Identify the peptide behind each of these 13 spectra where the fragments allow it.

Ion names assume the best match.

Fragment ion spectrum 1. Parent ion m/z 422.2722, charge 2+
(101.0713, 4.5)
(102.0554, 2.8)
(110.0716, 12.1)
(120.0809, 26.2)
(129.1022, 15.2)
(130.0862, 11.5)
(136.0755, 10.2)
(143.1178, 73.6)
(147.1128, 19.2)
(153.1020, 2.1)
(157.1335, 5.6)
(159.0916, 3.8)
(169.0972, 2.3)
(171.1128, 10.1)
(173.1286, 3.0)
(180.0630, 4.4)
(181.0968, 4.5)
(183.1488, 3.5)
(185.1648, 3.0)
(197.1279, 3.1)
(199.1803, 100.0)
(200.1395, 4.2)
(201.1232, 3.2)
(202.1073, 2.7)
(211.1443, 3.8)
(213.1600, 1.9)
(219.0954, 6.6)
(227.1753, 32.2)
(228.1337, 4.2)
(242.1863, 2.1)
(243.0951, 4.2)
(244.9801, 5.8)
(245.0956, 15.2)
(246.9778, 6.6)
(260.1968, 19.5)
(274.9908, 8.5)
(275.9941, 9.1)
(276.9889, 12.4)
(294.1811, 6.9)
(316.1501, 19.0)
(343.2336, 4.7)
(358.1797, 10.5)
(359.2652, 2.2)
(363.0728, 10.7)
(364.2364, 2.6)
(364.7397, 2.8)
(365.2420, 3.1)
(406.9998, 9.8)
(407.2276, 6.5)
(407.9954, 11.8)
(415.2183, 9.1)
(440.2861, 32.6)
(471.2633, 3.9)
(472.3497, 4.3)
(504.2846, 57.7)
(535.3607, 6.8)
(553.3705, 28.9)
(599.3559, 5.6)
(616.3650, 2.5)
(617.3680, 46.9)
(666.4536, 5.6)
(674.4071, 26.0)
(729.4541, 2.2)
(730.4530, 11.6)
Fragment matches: 147.11 -> y_1, 260.20 -> y_2, 407.23 -> y_3, 504.28 -> y_4, 617.37 -> y_5, 730.45 -> y_6, 227.18 -> b_2, 129.10 -> y_1-H2O, 130.09 -> y_1-NH3, 242.19 -> y_2-H2O, 343.23 -> y_3-CH4SO, 440.29 -> y_4-CH4SO, 553.37 -> y_5-CH4SO, 666.45 -> y_6-CH4SO, 199.18 -> a_2, 358.18 -> internal LPM[+15.9949], 471.26 -> internal ILPM[+15.9949]
Interpretation: IILPM[+15.9949]IK, probability 0.95
Share of listed intensity explained: 51% | Organism: Danio rerio

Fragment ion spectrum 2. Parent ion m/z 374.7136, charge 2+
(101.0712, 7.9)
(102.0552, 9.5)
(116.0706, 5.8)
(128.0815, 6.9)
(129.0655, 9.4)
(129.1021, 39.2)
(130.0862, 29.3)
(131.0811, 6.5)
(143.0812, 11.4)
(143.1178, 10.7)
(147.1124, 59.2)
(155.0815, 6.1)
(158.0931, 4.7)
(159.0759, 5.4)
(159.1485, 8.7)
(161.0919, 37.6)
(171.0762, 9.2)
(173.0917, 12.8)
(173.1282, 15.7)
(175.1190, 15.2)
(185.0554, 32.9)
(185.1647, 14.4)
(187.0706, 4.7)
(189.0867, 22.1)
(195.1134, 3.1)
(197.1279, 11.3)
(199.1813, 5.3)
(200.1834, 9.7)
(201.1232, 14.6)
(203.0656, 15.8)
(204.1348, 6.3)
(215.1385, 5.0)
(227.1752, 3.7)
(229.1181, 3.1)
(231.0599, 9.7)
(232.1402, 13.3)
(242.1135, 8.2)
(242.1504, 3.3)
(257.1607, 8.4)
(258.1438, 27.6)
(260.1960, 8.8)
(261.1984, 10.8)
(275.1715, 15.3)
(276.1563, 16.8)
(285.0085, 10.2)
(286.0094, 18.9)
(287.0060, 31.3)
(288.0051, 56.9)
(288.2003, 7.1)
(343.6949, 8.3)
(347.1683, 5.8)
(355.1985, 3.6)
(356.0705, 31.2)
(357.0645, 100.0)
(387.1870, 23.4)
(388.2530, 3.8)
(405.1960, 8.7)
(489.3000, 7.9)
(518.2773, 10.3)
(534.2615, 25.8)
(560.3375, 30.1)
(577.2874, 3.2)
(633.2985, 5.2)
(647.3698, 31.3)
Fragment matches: 147.11 -> y_1, 275.17 -> y_2, 388.25 -> y_3, 489.30 -> y_4, 560.34 -> y_5, 647.37 -> y_6, 189.09 -> b_2, 129.10 -> y_1-H2O, 130.09 -> y_1-NH3, 257.16 -> y_2-H2O, 258.14 -> y_2-NH3, 171.08 -> b_2-H2O, 242.11 -> b_3-H2O, 161.09 -> a_2, 101.07 -> imm Q
Interpretation: TSATIQK, probability 0.95
Share of listed intensity explained: 33% | Organism: Danio rerio

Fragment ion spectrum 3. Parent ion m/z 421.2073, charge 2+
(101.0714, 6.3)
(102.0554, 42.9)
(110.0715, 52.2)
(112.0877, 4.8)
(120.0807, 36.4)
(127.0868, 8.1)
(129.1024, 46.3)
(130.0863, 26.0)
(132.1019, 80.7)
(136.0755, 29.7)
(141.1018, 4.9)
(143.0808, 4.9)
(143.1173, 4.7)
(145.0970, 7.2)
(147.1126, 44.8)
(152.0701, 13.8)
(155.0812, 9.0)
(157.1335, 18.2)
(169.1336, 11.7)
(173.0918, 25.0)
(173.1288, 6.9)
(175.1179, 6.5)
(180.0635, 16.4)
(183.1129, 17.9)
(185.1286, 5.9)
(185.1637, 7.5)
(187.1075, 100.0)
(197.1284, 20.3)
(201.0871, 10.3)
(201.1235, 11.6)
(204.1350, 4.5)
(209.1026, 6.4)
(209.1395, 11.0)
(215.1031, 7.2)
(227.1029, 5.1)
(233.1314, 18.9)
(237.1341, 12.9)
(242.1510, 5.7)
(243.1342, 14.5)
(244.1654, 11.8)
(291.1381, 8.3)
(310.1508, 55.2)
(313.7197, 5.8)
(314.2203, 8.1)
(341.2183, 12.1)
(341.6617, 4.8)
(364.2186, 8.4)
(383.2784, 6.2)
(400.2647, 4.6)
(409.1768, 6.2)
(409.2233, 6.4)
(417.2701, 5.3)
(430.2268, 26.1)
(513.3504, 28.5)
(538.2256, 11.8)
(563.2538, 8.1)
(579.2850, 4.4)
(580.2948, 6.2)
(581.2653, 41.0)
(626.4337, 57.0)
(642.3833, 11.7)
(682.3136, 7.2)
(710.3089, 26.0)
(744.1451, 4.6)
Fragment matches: 132.10 -> y_1, 173.09 -> b_2, 310.15 -> b_3, 409.22 -> b_4, 581.27 -> b_6, 291.14 -> b_6 2+, 710.31 -> b_7, 243.13 -> y_2-H2O, 155.08 -> b_2-H2O, 563.25 -> b_6-H2O, 145.10 -> a_2, 682.31 -> a_7, 102.06 -> imm E, 110.07 -> imm H
Interpretation: TAHVGDEL, probability 0.70 or another sequence or form, probability 0.30

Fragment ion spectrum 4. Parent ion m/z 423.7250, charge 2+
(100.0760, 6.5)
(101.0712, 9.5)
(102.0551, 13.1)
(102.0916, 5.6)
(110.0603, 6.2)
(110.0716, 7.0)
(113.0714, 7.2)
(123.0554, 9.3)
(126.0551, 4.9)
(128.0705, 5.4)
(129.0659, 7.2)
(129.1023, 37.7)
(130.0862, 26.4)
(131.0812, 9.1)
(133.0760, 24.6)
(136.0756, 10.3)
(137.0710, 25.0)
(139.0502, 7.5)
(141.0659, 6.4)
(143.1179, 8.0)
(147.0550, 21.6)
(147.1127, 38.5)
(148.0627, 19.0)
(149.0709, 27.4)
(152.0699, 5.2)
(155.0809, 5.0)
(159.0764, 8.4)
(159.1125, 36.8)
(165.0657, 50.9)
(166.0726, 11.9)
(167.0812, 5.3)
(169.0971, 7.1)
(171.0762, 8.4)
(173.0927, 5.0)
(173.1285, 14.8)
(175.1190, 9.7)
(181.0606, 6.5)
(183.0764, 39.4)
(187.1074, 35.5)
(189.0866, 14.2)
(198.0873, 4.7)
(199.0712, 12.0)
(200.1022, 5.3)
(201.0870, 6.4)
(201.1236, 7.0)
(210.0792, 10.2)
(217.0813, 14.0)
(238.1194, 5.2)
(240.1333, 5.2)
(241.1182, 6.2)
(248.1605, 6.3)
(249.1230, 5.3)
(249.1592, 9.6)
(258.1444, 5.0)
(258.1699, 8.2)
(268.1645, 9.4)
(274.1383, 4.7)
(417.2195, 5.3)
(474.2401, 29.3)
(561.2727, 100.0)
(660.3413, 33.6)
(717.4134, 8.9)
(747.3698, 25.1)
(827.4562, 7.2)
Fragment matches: 175.12 -> y_1, 417.22 -> y_5, 474.24 -> y_6, 561.27 -> y_7, 660.34 -> y_8, 747.37 -> y_9, 187.11 -> b_2, 169.10 -> b_2-H2O, 268.16 -> b_3-H2O, 159.11 -> a_2, 274.14 -> internal SVS
Interpretation: VSVSGGGAGR, probability 0.95
Share of listed intensity explained: 31% | Organism: Danio rerio

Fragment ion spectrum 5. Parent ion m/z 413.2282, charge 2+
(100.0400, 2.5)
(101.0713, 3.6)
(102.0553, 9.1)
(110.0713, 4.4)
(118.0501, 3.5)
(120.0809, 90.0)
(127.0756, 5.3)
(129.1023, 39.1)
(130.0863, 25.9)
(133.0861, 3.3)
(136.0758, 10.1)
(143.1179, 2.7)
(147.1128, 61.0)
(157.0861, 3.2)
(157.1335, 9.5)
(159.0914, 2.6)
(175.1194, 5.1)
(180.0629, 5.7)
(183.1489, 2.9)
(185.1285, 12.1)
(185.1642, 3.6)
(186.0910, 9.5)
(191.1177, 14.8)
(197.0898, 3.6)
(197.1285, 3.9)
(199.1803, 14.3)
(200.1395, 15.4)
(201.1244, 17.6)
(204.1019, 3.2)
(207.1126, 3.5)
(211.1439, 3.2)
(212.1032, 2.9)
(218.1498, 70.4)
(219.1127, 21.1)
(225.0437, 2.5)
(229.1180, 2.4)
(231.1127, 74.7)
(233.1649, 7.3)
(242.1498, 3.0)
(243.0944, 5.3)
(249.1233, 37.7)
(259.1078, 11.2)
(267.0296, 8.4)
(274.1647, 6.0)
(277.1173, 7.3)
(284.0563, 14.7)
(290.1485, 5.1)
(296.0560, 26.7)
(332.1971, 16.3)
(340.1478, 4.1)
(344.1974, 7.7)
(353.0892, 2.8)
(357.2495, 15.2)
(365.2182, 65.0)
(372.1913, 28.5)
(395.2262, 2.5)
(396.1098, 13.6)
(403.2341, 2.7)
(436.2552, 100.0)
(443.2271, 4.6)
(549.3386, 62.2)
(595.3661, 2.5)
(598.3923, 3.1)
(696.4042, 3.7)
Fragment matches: 147.11 -> y_1, 218.15 -> y_2, 365.22 -> y_3, 436.26 -> y_4, 549.34 -> y_5, 696.40 -> y_6, 277.12 -> b_2, 129.10 -> y_1-H2O, 130.09 -> y_1-NH3, 200.14 -> y_2-H2O, 201.12 -> y_2-NH3, 259.11 -> b_2-H2O, 372.19 -> b_3-H2O, 443.23 -> b_4-H2O, 102.06 -> a_1, 249.12 -> a_2, 157.13 -> internal LA-CO, 185.13 -> internal LA, 191.12 -> internal AF-CO, 219.11 -> internal AF, 290.15 -> internal AFA, 332.20 -> internal FLA, 403.23 -> internal LAFA, 120.08 -> imm F
Interpretation: EFLAFAK, probability 0.98
Share of listed intensity explained: 71% | Organism: Danio rerio

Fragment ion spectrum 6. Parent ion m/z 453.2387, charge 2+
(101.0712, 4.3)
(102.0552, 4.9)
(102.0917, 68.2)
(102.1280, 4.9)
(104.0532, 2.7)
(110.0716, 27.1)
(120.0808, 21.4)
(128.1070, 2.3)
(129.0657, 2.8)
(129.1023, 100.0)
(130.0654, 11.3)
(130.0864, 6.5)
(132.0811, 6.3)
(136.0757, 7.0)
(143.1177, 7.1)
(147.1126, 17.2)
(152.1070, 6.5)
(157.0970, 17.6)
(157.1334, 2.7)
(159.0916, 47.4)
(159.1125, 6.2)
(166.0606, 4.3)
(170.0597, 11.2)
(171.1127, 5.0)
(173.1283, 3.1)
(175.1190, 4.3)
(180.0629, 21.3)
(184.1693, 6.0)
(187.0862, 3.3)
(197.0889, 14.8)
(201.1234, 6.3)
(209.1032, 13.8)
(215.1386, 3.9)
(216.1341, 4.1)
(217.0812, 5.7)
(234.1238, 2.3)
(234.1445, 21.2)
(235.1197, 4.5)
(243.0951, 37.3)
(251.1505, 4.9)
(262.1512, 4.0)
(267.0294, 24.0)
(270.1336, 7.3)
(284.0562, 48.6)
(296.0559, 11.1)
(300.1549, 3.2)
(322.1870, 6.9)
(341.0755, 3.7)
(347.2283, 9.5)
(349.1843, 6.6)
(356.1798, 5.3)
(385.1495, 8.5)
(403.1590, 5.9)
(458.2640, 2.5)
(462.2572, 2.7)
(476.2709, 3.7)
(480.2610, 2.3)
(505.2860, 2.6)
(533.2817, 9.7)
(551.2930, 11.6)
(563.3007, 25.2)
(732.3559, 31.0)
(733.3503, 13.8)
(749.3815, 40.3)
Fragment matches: 147.11 -> y_1, 234.14 -> y_2, 347.23 -> y_3, 476.27 -> y_4, 563.30 -> y_5, 749.38 -> y_6, 157.10 -> b_2, 130.09 -> y_1-NH3, 216.13 -> y_2-H2O, 458.26 -> y_4-H2O, 732.36 -> y_6-NH3, 129.10 -> a_2, 385.15 -> internal WSE-H2O, 403.16 -> internal WSE, 102.06 -> imm E, 159.09 -> imm W
Interpretation: GVWSELSK, probability 0.95
Share of listed intensity explained: 41% | Organism: Danio rerio

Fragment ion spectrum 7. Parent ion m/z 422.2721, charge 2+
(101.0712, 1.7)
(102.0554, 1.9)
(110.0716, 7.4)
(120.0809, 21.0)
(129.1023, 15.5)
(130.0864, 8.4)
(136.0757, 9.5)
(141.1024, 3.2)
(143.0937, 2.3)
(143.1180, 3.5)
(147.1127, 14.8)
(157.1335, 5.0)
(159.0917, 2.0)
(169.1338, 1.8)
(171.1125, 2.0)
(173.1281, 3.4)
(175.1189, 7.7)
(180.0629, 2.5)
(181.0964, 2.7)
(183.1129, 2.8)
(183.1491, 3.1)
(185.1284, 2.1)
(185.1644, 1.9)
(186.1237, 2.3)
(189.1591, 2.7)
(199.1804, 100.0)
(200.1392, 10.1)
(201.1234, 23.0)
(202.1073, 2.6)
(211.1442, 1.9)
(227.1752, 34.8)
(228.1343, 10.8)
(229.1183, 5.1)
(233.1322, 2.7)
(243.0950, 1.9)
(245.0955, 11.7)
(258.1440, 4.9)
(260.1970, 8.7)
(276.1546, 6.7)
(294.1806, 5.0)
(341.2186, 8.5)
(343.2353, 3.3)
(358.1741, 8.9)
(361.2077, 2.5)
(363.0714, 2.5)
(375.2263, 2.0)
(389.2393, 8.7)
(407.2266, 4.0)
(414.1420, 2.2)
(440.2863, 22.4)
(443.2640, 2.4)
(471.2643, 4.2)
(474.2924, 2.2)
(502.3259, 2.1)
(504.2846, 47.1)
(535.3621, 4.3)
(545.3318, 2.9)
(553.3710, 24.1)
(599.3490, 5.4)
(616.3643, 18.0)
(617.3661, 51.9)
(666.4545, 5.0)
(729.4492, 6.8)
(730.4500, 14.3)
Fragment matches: 147.11 -> y_1, 260.20 -> y_2, 407.23 -> y_3, 504.28 -> y_4, 617.37 -> y_5, 730.45 -> y_6, 227.18 -> b_2, 129.10 -> y_1-H2O, 130.09 -> y_1-NH3, 343.24 -> y_3-CH4SO, 440.29 -> y_4-CH4SO, 553.37 -> y_5-CH4SO, 666.45 -> y_6-CH4SO, 199.18 -> a_2, 183.15 -> internal LP-CO, 211.14 -> internal LP, 245.10 -> internal PM[+15.9949], 471.26 -> internal ILPM[+15.9949]
Interpretation: IILPM[+15.9949]IK, probability 0.95
Share of listed intensity explained: 61% | Organism: Danio rerio

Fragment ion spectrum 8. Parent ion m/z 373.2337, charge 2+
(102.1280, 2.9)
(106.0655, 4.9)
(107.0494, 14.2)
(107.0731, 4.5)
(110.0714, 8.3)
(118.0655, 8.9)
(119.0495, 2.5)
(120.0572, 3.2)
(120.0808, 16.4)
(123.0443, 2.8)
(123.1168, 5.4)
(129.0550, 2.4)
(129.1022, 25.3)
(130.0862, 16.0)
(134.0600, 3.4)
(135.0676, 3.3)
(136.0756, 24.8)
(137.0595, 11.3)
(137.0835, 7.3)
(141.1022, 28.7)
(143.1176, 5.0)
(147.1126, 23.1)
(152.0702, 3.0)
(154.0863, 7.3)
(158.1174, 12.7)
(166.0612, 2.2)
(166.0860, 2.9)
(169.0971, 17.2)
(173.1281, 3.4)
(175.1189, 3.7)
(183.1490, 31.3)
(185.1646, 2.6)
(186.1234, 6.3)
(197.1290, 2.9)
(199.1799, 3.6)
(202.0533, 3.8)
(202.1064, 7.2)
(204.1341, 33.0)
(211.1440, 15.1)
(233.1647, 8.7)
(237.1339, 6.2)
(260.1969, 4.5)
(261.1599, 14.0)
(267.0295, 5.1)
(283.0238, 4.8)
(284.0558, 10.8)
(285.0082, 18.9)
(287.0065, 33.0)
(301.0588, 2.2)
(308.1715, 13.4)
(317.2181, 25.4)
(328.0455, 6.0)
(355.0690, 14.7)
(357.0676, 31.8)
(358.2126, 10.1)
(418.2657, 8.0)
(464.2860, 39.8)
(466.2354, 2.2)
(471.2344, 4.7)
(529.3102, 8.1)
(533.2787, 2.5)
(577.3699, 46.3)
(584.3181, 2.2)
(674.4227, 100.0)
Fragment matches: 147.11 -> y_1, 204.13 -> y_2, 317.22 -> y_3, 464.29 -> y_4, 577.37 -> y_5, 674.42 -> y_6, 169.10 -> b_2, 129.10 -> y_1-H2O, 130.09 -> y_1-NH3, 186.12 -> y_2-H2O, 141.10 -> a_2, 183.15 -> internal PL-CO, 211.14 -> internal PL, 233.16 -> internal LF-CO, 261.16 -> internal LF, 358.21 -> internal PLF, 120.08 -> imm F
Interpretation: APLFLGK, probability 0.98
Share of listed intensity explained: 57% | Organism: Danio rerio

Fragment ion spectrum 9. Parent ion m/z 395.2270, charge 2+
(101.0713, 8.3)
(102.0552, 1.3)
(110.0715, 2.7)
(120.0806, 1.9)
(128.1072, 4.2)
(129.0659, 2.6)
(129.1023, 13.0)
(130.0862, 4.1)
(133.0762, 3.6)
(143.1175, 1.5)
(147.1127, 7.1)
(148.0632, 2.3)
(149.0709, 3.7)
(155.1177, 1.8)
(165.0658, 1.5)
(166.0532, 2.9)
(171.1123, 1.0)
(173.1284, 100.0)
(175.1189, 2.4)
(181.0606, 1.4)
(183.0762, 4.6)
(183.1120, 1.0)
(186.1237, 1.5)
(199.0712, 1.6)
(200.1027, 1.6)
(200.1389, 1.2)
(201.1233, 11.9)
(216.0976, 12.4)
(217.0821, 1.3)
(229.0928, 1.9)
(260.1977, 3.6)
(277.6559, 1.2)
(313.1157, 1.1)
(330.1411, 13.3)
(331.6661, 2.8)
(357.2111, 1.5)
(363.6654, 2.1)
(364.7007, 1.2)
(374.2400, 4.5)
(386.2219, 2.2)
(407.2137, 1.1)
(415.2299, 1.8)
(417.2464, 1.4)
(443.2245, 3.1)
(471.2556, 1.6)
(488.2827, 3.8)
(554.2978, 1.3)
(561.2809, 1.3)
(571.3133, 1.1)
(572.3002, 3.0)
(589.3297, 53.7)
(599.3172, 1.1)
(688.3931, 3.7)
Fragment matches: 147.11 -> y_1, 260.20 -> y_2, 374.24 -> y_3, 488.28 -> y_4, 589.33 -> y_5, 688.39 -> y_6, 201.12 -> b_2, 129.10 -> y_1-H2O, 130.09 -> y_1-NH3, 357.21 -> y_3-NH3, 471.26 -> y_4-NH3, 572.30 -> y_5-NH3, 183.11 -> b_2-H2O, 173.13 -> a_2, 386.22 -> precursor-H2O 2+, 216.10 -> internal TN, 229.09 -> internal NN, 330.14 -> internal TNN, 443.22 -> internal TNNL
Interpretation: TVTNNLK, probability 0.95
Share of listed intensity explained: 77% | Organism: Danio rerio

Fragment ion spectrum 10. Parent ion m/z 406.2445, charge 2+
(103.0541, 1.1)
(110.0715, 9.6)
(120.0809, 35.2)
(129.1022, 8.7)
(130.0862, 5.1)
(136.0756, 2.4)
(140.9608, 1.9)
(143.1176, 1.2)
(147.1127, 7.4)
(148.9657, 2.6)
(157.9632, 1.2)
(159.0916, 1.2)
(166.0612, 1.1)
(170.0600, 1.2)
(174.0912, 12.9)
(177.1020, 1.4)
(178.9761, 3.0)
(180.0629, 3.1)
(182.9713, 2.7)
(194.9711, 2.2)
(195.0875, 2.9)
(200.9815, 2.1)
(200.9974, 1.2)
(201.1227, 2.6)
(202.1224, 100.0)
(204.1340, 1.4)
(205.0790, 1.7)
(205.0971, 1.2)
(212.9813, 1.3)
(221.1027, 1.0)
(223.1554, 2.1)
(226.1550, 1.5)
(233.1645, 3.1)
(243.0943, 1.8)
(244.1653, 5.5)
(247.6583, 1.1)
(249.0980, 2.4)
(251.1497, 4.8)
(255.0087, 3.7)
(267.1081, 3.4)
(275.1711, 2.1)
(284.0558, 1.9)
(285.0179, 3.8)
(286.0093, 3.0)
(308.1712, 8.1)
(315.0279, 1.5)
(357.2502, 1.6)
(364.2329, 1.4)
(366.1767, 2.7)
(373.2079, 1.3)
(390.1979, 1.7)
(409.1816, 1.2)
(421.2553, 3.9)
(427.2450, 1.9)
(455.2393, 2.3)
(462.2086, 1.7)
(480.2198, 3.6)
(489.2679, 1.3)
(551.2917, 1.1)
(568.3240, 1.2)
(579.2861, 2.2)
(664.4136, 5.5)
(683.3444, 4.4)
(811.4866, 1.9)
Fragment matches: 147.11 -> y_1, 244.17 -> y_2, 357.25 -> y_3, 247.66 -> y_4 2+, 664.41 -> y_6, 205.10 -> b_2, 455.24 -> b_4, 568.32 -> b_5, 129.10 -> y_1-H2O, 130.09 -> y_1-NH3, 226.16 -> y_2-H2O, 177.10 -> a_2, 427.25 -> a_4, 811.49 -> precursor, 308.17 -> internal GLH, 364.23 -> internal LHL, 421.26 -> internal GLHL, 110.07 -> imm H, 120.08 -> imm F
Interpretation: FGLHLPK, probability 0.90
Share of listed intensity explained: 34% | Organism: Danio rerio

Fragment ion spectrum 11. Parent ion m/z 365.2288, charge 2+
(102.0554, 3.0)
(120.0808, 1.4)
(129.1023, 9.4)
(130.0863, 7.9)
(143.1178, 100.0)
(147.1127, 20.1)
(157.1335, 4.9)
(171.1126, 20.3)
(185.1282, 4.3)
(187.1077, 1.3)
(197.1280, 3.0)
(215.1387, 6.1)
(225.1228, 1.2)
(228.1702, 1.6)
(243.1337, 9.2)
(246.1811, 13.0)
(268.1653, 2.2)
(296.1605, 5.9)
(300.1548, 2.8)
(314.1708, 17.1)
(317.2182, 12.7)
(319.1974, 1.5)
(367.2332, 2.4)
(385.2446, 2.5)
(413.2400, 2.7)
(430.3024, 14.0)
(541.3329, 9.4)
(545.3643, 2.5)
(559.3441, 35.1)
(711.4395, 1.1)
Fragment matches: 147.11 -> y_1, 246.18 -> y_2, 317.22 -> y_3, 430.30 -> y_4, 559.34 -> y_5, 171.11 -> b_2, 300.15 -> b_3, 413.24 -> b_4, 129.10 -> y_1-H2O, 130.09 -> y_1-NH3, 228.17 -> y_2-H2O, 541.33 -> y_5-H2O, 143.12 -> a_2, 385.24 -> a_4, 157.13 -> internal LA-CO, 185.13 -> internal LA, 215.14 -> internal LE-CO, 225.12 -> internal LE-H2O, 243.13 -> internal LE, 296.16 -> internal ELA-H2O, 314.17 -> internal ELA, 102.06 -> imm E
Interpretation: GLELAVK, probability 0.80 or another sequence or form, probability 0.20

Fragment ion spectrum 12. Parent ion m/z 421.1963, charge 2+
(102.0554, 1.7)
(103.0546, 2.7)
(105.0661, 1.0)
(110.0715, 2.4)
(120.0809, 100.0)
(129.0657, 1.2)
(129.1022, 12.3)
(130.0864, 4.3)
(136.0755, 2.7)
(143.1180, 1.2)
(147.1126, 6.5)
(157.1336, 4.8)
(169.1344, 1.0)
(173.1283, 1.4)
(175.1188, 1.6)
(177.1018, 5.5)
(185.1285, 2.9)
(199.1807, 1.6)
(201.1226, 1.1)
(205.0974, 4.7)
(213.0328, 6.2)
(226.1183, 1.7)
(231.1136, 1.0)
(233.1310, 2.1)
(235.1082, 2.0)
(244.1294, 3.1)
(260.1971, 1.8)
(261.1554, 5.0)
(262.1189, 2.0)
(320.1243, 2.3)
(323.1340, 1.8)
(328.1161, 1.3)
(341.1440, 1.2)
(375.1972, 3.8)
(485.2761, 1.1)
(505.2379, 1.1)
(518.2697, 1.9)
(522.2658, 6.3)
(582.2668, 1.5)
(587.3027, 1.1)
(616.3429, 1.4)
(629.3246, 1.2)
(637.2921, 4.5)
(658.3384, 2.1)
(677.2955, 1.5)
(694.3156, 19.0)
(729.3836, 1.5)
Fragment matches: 147.11 -> y_1, 261.16 -> y_2, 375.20 -> y_3, 522.27 -> y_4, 637.29 -> y_5, 694.32 -> y_6, 205.10 -> b_2, 320.12 -> b_3, 129.10 -> y_1-H2O, 130.09 -> y_1-NH3, 244.13 -> y_2-NH3, 505.24 -> y_4-NH3, 677.30 -> y_6-NH3, 177.10 -> a_2, 262.12 -> internal FN, 120.08 -> imm F
Interpretation: FGDFNNK, probability 0.98
Share of listed intensity explained: 76% | Organism: Danio rerio

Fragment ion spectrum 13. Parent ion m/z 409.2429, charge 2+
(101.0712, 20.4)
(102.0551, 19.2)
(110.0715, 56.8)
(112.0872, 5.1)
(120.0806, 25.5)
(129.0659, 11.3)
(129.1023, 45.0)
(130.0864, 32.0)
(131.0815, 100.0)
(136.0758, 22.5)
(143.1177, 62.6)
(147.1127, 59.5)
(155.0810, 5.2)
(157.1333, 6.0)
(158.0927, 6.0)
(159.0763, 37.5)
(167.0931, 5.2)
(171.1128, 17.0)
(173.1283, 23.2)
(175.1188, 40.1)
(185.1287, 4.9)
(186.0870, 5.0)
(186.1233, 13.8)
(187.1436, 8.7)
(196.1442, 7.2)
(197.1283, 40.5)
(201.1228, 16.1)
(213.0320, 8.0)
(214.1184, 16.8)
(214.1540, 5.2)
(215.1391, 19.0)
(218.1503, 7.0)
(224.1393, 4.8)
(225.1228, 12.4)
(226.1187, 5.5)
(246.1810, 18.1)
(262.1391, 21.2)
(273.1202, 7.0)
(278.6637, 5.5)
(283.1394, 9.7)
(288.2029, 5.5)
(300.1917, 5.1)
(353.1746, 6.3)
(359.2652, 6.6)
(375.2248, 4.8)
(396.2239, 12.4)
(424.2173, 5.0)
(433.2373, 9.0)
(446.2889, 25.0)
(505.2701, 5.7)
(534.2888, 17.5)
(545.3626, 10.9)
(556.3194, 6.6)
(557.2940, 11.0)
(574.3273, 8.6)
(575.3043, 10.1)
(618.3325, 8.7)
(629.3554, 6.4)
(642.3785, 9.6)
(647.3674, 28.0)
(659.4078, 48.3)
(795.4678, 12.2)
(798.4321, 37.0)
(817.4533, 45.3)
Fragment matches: 147.11 -> y_1, 246.18 -> y_2, 359.27 -> y_3, 545.36 -> y_5, 659.41 -> y_6, 159.08 -> b_2, 273.12 -> b_3, 129.10 -> y_1-H2O, 130.09 -> y_1-NH3, 215.14 -> y_4-NH3 2+, 642.38 -> y_6-NH3, 131.08 -> a_2, 300.19 -> internal VSL
Interpretation: SANVSLVK, probability 0.90
Share of listed intensity explained: 34% | Organism: Danio rerio

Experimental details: Origin (species): Danio rerio. Protease: trypsin. Which instrument? Q Exactive. Fragment m/z values are singly charged equivalents where a charge could be assigned, and as recorded otherwise.